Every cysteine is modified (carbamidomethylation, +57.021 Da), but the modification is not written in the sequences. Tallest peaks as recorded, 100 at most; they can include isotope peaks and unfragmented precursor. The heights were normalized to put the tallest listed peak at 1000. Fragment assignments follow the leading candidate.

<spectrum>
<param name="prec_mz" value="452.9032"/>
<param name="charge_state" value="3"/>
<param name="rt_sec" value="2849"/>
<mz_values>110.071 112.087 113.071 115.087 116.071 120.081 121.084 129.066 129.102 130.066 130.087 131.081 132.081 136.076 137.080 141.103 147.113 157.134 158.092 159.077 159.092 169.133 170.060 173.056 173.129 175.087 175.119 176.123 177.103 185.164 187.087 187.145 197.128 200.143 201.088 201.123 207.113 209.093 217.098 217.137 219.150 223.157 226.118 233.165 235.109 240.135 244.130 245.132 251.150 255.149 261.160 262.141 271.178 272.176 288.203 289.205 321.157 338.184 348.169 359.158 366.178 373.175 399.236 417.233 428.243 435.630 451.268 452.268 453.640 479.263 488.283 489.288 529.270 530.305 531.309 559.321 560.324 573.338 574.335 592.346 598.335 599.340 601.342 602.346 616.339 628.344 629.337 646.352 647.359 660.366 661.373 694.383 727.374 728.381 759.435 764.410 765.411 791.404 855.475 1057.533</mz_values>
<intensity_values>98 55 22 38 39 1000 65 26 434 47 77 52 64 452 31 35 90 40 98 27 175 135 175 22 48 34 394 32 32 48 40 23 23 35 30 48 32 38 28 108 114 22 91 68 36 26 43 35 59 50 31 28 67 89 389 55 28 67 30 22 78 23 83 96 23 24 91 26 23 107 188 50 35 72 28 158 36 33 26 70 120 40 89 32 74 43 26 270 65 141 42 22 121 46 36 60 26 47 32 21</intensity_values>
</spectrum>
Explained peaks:
ion	m/z
immonium F	120.081
immonium Y	136.076
y1	175.119
immonium W	159.092
y5	727.374
y4	598.335
y1-NH3	158.092
y3	451.268
a2	272.176
y2	338.184
immonium F iso1	121.084
immonium R-NH3	112.087
y5 iso1	728.381
y4 iso1	599.340
y8²⁺	529.270
y1 iso1	176.123
y6	855.475
immonium Y iso1	137.080
y2-NH3	321.157
y3 iso1	452.268
y6²⁺	428.243
DKE internal	373.175
y8	1057.533
Proposed sequence: WISDKEFIYR (near certain)
Mods: none; Calculated mass: 1355.6874 Da; Matched intensity: 37%; Backbone bonds with an ion: 7 of 9; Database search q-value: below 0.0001; Neutral mass: 1355.688 Da; Residues the ladder does not order: W1-I2, S3-D4
Probably co-isolated: HLDIIYAINQR (3+), giving b2 251.150, b3 366.178, b4 479.263, y4 530.305, b5 592.346, y5 601.342, y6 764.410

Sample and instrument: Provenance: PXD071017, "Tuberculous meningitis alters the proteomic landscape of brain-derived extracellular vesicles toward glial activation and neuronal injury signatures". Sampled organism(s): Oryctolagus cuniculus. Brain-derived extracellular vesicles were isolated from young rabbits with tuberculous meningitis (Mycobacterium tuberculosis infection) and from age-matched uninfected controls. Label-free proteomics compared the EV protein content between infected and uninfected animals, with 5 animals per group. Recorded for this sample: material: brain-derived extracellular vesicles. Digestion of the proteins employed trypsin. The instrument in this experiment was Orbitrap Exploris 240.